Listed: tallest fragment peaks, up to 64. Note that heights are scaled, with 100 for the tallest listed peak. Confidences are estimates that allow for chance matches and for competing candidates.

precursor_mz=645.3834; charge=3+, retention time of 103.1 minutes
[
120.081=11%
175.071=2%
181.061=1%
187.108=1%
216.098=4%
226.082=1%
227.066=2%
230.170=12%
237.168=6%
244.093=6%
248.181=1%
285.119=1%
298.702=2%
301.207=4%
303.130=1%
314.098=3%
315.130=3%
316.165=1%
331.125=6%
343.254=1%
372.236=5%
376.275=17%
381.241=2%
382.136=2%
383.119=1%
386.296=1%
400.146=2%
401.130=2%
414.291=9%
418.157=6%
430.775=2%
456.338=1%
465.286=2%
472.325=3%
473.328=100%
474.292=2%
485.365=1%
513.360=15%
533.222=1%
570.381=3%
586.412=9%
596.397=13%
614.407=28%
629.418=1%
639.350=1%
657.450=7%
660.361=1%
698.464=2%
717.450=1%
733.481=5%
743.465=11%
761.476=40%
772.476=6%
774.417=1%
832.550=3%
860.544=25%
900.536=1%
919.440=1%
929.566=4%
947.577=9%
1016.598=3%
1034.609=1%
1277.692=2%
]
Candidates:
#1 [TMT6plex]-ALVTFVSSQDALPK[TMT6plex] - almost certain, 99%
Monoisotopic mass: 1933.1290 Da; Backbone bonds with an ion: 13 of 13; Observed mass: 1933.128 Da
Matched peaks:
[
120.081=11% <imm. F>
175.071=2% <internal-SS>
181.061=1% <unassigned>
187.108=1% <internal-VS>
216.098=4% <internal-SQ>
226.082=1% <unassigned>
227.066=2% <unassigned>
230.170=12% <cleaved tag>
237.168=6% <y(2)++>
244.093=6% <internal-QD>
248.181=1% <unassigned>
285.119=1% <internal-SSQ-H2O>
298.702=2% <unassigned>
301.207=4% <b(1)>
303.130=1% <internal-SSQ>
314.098=3% <unassigned>
315.130=3% <internal-QDA>
316.165=1% <unassigned>
331.125=6% <internal-SQD>
343.254=1% <unassigned>
372.236=5% <unassigned>
376.275=17% <y(1)>
381.241=2% <unassigned>
382.136=2% <unassigned>
383.119=1% <unassigned>
386.296=1% <a(2)>
400.146=2% <unassigned>
401.130=2% <unassigned>
414.291=9% <b(2)>
418.157=6% <internal-SSQD>
430.775=2% <unassigned>
456.338=1% <unassigned>
465.286=2% <unassigned>
472.325=3% <unassigned>
473.328=100% <y(2)>
474.292=2% <unassigned>
485.365=1% <a(3)>
513.360=15% <b(3)>
533.222=1% <unassigned>
570.381=3% <unassigned>
586.412=9% <y(3)>
596.397=13% <b(4)-H2O>
614.407=28% <b(4)>
629.418=1% <unassigned>
639.350=1% <unassigned>
657.450=7% <y(4)>
660.361=1% <unassigned>
698.464=2% <unassigned>
717.450=1% <unassigned>
733.481=5% <a(5)>
743.465=11% <b(5)-H2O>
761.476=40% <b(5)>
772.476=6% <y(5)>
774.417=1% <unassigned>
832.550=3% <a(6)>
860.544=25% <b(6)>
900.536=1% <y(6)>
919.440=1% <unassigned>
929.566=4% <b(7)-H2O>
947.577=9% <b(7)>
1016.598=3% <b(8)-H2O>
1034.609=1% <b(8)>
1277.692=2% <b(10)>
]

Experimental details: The sample was sourced from Drosophila melanogaster. Recorded for this sample: run type: fraction series; strain: w1118; material: thorax (skeletal muscle), male; mixed conditions: age 1 week and 8 weeks; fraction: 12. Enzyme: trypsin. Fragment spectra were generated by HCD and measured on Orbitrap Fusion.